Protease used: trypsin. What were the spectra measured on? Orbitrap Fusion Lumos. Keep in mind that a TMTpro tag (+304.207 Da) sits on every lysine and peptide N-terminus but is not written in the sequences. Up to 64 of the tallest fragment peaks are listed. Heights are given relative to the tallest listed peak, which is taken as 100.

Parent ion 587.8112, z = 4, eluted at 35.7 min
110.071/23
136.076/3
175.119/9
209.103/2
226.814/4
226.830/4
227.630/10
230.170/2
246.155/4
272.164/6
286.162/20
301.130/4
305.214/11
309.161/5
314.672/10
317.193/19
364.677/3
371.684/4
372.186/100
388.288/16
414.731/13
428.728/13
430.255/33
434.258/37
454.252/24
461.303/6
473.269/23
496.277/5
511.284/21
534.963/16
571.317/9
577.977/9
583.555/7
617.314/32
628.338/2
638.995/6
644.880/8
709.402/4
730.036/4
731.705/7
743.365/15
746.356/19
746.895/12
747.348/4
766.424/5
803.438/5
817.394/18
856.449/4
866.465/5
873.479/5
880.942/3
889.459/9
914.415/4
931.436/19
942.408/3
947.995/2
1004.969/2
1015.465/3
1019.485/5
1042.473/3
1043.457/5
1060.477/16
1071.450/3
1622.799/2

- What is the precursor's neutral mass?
  Evaluating 4 × (m/z − 1.00728) gives 2347.216 Da.

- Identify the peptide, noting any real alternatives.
  EHGDLKENAEYHAAR
Estimated confidence: very high, 99%
Also possible: none close

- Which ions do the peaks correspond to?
  372.19 b4^2; 434.26 b1; 430.26 b6^3; 617.31 y5; 454.25 y4; 473.27 b7^3; 110.07 immonium H; 511.28 b8^3; 286.16 b2^2; 317.19 y3; 931.44 y8; 746.36 y6; 817.39 y7; 1060.48 y9; 534.96 b9^3; 743.37 b4; 428.73 b5^2; 746.90 y10^2; 305.21 whole tag; 314.67 b3^2; 227.63 y4^2; 571.32 b2; 577.98 b10^3; 889.46 y13^2; 175.12 y1; 644.88 b6^2; 583.56 precursor-NH3^4; 639.00 y14^3; 803.44 y11^2; 866.47 b10^2; 1043.46 y9-NH3; 309.16 y5^2; 766.42 b8^2; 709.40 b7^2; 246.16 y2; 856.45 b5; 914.42 y8-NH3; 301.13 int YH; 364.68 y6-H2O^2; 136.08 immonium Y; 880.94 y13-NH3^2; 1042.47 y9-H2O; 948.00 b11^2; 628.34 b3; 209.10 int HA

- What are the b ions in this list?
  b1, b2, b3, b4, b5, b6, b7, b8, b9, b10 and b11.